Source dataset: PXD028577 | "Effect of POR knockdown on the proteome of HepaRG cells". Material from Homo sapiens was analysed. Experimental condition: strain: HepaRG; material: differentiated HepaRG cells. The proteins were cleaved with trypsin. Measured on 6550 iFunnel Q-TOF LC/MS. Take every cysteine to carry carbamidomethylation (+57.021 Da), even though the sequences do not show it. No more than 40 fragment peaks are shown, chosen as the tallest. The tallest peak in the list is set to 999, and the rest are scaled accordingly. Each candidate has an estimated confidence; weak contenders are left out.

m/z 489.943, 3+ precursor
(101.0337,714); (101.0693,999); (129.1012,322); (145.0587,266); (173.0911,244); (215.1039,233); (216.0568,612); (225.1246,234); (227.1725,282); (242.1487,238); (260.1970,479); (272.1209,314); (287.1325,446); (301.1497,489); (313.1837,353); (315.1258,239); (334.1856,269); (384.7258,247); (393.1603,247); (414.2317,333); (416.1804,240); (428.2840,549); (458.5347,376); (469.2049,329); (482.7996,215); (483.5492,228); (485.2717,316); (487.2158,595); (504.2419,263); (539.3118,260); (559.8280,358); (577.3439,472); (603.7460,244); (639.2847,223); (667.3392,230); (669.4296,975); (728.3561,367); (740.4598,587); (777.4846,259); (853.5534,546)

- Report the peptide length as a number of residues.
  A total of 14 residues.

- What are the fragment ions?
  b1: 101.0337
imm. Q: 101.0693
y1-H2O: 129.1012
internal TA: 173.0911
internal DV: 215.1039
internal QI: 242.1487
y2: 260.1970
a3: 287.1325
internal TAQ: 301.1497
internal AQI: 313.1837
b3: 315.1258
internal TAQI: 414.2317
b4: 416.1804
y4: 428.2840
b5-H2O: 469.2049
y9-NH3²⁺: 482.7996
b5: 487.2158
y5-NH3: 539.3118
y11²⁺: 577.3439
y6: 669.4296
b7: 728.3561
y7: 740.4598
y8: 853.5534

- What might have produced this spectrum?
    [Carbamyl]-GDVTAQIALQPALK	85%

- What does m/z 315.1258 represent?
  The ion observed at m/z 315.1258 is b3. It represents the first 3 residues (GDV), charge 1+.

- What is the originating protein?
  Superoxide dismutase [Mn], mitochondrial (SOD2, P04179), residues 76 to 89.

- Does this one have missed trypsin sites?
  There are none.